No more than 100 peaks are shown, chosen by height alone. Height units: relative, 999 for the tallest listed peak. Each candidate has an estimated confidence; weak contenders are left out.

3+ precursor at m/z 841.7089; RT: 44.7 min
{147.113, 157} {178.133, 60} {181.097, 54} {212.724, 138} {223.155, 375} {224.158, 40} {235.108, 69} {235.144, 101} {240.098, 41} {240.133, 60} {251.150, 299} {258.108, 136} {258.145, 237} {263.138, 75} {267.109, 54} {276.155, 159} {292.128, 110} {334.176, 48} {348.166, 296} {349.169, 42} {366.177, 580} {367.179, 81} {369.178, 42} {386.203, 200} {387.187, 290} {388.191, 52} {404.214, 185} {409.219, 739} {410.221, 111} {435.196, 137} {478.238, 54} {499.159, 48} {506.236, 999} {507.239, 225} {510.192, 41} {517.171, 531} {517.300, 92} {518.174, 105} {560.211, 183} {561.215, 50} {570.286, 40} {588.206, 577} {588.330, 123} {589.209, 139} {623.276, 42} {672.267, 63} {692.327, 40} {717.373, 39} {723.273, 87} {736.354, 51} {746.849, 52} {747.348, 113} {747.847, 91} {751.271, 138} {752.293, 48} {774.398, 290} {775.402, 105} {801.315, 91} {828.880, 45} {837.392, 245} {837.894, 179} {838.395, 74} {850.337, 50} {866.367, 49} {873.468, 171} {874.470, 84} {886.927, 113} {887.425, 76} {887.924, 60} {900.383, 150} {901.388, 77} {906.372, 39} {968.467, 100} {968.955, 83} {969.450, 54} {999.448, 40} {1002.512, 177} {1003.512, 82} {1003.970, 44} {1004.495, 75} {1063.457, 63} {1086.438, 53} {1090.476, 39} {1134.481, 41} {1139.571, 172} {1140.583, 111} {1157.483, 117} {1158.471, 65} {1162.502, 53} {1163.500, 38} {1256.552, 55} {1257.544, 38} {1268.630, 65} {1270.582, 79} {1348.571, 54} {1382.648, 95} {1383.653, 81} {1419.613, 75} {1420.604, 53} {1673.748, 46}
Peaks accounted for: 147.113 y1 | 223.155 a2 | 224.158 a2 isotope | 240.098 int(GEA-H2O) | 251.150 b2 | 258.108 int(GEA) | 258.145 y2-H2O | 276.155 y2 | 348.166 b3-H2O | 349.169 b3-H2O isotope | 366.177 b3 | 367.179 b3 isotope | 386.203 y3-H2O | 387.187 y3-NH3 | 388.191 y3-NH3 isotope | 404.214 y3 | 517.300 y4 | 570.286 y10^2 | 588.330 y5 | 717.373 y6 | 746.849 y13-H2O^2 | 747.348 y13-NH3^2 | 747.847 y13-NH3^2 isotope | 774.398 y7 | 775.402 y7 isotope | 828.880 y14-NH3^2 | 837.392 y14^2 | 837.894 y14^2 isotope | 838.395 y14^2 2nd isotope | 866.367 b14-H2O^2 | 873.468 y8 | 874.470 y8 isotope | 1002.512 y9 | 1003.512 y9 isotope | 1139.571 y10 | 1140.583 y10 isotope
Proposed sequence: HIDCAYFYENQHEVGEAIQEK
Posterior probability: 90%
Modified residues: none; Molecular formula: C111H159N29O37S; Monoisotopic mass: 2522.1172 Da; Mass error: -4.9 ppm; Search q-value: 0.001; Measured neutral mass: 2522.105 Da

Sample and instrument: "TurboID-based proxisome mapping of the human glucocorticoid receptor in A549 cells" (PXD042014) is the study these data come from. Organism: Homo sapiens. Sample details: strain: A549; material: cells; extract: streptavidin pull-down of biotinylated proteins. Enzyme used for proteolysis: trypsin. Instrument: Q Exactive HF; fragmentation: HCD.